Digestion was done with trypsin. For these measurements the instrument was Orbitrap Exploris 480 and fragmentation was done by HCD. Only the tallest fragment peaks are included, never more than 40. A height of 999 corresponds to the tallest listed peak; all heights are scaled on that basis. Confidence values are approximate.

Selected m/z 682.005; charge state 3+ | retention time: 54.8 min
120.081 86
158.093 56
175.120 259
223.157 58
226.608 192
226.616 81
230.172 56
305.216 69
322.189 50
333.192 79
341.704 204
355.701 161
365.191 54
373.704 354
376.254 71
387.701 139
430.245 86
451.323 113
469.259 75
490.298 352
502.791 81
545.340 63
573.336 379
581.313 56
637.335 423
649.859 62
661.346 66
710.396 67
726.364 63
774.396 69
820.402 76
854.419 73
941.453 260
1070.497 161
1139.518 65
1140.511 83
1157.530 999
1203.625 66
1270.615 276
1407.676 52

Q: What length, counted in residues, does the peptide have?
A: 14 residues in total.

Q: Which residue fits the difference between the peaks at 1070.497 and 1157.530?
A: Difference 87.033, in line with serine (S) (residue mass 87.032).

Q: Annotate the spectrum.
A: 175.120: y1 +R, 322.189: y2 +F, 469.259: y3 +F, 726.364: y5 +QE, 854.419: y6 +Q, 941.453: y7 +S, 1070.497: y8 +E, 1157.530: y9 +S, 1270.615: y10 +I, 1407.676: y11 +H, 376.254: b1 +(tmtpro)-A, 490.298: b2 +N, 637.335: b3 +M(ox), 774.396: b4 +H, 387.701: b4 2+, 158.093: y1-NH3, 1139.518: y9-H2O, 1140.511: y9-NH3, 573.336: b3-CH4SO, 710.396: b4-CH4SO, 120.081: Imm-F, 305.216: tag ion

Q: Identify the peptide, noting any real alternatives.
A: (tmtpro)-ANM(ox)HISESQQEFFR (99%)